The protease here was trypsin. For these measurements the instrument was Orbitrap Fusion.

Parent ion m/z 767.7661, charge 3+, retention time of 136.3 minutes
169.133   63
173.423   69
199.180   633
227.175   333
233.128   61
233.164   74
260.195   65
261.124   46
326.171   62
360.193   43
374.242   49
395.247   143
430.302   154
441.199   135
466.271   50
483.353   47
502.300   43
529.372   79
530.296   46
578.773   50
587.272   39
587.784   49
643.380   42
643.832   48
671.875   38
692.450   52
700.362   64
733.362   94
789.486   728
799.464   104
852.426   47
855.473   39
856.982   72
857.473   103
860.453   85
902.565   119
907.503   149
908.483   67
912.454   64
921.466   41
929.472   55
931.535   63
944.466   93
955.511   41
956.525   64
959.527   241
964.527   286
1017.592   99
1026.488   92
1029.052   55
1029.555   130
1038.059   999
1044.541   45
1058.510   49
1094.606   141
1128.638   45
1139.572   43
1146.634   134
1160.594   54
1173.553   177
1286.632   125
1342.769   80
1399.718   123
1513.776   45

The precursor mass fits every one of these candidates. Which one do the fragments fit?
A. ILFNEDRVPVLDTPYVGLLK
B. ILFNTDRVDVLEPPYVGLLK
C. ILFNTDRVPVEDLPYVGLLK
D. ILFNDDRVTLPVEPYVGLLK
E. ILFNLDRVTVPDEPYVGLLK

C, which is ILFNTDRVPVEDLPYVGLLK. Matches (b and y ions) = 11 for A, 17 for B, 22 for C, 12 for D and 11 for E.

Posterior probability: 99%
Explained peaks: 1038.059 y18++, 789.486 y7, 199.180 a2, 227.175 b2, 964.527 y17++, 959.527 b8, 430.302 y4, 907.503 y16++, 395.247 y7++, 1094.606 y19++, 441.199 internal PVED, 1146.634 y10, 1029.555 y18-NH3++, 1399.718 b12, 902.565 y8, 799.464 y14++, 1017.592 y9, 860.453 b7, 1342.769 y12, 529.372 y5, 856.982 y15++, 260.195 y2, 700.362 b12++, 931.535 a8, 326.171 internal PVE, 233.128 internal PY-CO, 1029.052 y18-H2O++, 374.242 b3, 530.296 internal PYVGL, 261.124 internal PY, 1128.638 y10-H2O, 360.193 internal PYV, 643.380 internal PYVGLL, 955.511 y17-H2O++, 671.875 y12++